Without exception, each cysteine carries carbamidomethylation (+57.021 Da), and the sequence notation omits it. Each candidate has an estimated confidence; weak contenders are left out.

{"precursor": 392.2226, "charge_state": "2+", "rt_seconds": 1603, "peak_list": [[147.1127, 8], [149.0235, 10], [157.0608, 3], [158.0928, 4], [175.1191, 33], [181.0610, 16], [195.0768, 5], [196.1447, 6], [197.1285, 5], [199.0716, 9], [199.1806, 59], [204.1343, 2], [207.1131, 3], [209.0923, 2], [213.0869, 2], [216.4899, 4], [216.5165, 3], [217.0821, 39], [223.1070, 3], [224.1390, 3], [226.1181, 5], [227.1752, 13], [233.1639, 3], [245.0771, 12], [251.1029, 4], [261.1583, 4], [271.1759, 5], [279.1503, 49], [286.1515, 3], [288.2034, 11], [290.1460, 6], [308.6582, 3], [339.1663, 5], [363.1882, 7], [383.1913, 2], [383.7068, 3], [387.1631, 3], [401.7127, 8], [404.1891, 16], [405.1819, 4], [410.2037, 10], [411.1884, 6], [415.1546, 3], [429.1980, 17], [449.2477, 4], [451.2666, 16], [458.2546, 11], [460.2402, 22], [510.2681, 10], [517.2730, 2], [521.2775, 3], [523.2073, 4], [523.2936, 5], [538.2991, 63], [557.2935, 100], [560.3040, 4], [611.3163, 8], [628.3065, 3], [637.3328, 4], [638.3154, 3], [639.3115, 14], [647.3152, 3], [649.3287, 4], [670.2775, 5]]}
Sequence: (pyro)-QGIQLNK (weak, 45%)
Measured neutral mass: 782.431 Da
Annotated peaks: 147.1127 -> y1, 261.1583 -> y2, 383.7068 -> precursor-NH3^2+, 410.2037 -> b4, 523.2936 -> b5, 637.3328 -> b6

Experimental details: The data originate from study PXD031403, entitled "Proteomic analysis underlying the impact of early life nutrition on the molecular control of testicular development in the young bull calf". The sample originates from Bos taurus. Sample details: material: testes parenchyma. The proteins underwent trypsin digestion. MS instrument: Q Exactive | fragmentation: HCD.